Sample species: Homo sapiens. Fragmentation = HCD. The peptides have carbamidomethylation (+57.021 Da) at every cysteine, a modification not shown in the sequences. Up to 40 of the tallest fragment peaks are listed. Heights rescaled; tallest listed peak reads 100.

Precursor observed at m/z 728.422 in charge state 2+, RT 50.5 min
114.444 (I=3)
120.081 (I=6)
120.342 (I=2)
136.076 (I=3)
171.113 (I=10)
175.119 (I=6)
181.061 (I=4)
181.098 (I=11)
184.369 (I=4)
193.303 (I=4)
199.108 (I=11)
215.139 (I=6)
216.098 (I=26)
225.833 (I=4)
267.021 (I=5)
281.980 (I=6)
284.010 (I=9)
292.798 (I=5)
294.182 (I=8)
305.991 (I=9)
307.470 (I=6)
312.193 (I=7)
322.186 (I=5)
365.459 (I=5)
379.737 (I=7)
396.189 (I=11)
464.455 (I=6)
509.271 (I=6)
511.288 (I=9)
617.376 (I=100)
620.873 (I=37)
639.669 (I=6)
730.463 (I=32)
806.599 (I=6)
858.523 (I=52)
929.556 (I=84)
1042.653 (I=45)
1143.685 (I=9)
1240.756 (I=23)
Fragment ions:
* 175.119 = y_1 +R
* 322.186 = y_2 +F
* 617.376 = y_5 +PVV
* 730.463 = y_6 +I
* 858.523 = y_7 +Q
* 929.556 = y_8 +A
* 1042.653 = y_9 +L
* 1143.685 = y_10 +T
* 1240.756 = y_11 +P
* 620.873 = y_11(2+)
* 216.098 = b_2 +TN
* 396.189 = b_4-H2O
* 509.271 = b_5-H2O
* 171.113 = PT-CO internal
* 181.098 = PT-H2O internal
* 199.108 = PT internal
* 215.139 = TL internal
* 294.182 = PTL-H2O internal
* 312.193 = PTL internal
* 511.288 = PTLAQ internal
* 120.081 = Imm-F
What it could be:
1. TNPTLAQIPVVFR | 99%
Formula: C67H110N18O18 | Theoretical neutral mass: 1454.8245 Da | Share of listed intensity explained: 84% | Backbone bonds with an ion: 9 of 12 | Protein: Evolutionarily conserved signaling intermediate in Toll pathway, mitochondrial (ECSIT, Q9BQ95) | Residues: 380-392 | Taxon: Homo sapiens | Order taken from the database: T1-N2, P9-V11